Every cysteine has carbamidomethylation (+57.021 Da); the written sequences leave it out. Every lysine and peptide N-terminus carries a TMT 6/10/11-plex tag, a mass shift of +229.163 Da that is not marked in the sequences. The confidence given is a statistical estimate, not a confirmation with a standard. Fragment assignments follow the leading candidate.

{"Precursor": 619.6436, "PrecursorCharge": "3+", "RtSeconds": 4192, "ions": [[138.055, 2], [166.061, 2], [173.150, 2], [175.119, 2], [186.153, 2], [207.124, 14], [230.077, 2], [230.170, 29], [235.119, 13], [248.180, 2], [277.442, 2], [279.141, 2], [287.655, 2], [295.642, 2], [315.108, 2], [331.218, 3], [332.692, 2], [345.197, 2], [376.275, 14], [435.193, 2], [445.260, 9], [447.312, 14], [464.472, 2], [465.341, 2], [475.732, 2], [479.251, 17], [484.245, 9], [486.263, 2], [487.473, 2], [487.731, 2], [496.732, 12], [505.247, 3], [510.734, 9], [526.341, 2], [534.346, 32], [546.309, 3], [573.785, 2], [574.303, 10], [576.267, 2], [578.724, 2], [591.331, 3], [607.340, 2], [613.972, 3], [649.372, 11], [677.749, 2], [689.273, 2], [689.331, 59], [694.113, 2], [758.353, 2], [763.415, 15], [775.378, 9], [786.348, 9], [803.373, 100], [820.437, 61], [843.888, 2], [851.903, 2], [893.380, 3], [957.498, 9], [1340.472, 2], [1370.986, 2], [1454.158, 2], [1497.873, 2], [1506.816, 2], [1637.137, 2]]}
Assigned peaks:
| m/z | ion |
|---|---|
| 376.275 | y1+ |
| 447.312 | y2+ |
| 534.346 | y3+ |
| 649.372 | y4+ |
| 763.415 | y5+ |
| 820.437 | y6+ |
| 957.498 | y7+ |
| 479.251 | y7++ |
| 331.218 | b1+ |
| 445.260 | b2+ |
| 574.303 | b3+ |
| 689.331 | b4+ |
| 803.373 | b5+ |
| 786.348 | b5-NH3+ |
| 510.734 | b7-NH3++ |
| 546.309 | a3+ |
| 775.378 | a5+ |
| 613.972 | parent-NH3+++ |
| 207.124 | internal-PH-CO |
| 230.077 | internal-DN |
| 235.119 | internal-PH |
| 230.170 | tag ion |
Putative peptide: TNEDNPHGNDSAK
Probability: 99%
Elemental formula: C70[13C]8H123N21[15N]2O29 | Calculated monoisotopic mass: 1855.9066 Da | Mass error: +1.3 ppm | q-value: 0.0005 | Neutral mass: 1855.909 Da | Termini: one end was not made by the enzyme

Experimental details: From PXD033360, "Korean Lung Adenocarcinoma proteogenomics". The origin of the sample is Homo sapiens. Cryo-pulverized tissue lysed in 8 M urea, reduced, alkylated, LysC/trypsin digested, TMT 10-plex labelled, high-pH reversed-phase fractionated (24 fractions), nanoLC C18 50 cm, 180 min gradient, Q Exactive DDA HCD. Sample details: material: lung tissue; clinical group: never-smoker lung adenocarcinoma without EGFR or ALK alteration; extract: tryptic peptides, high-pH reversed-phase fraction, global proteome; fraction: 9. The sample was digested using trypsin. The fragmentation method was HCD, and the measurements were made on Q Exactive.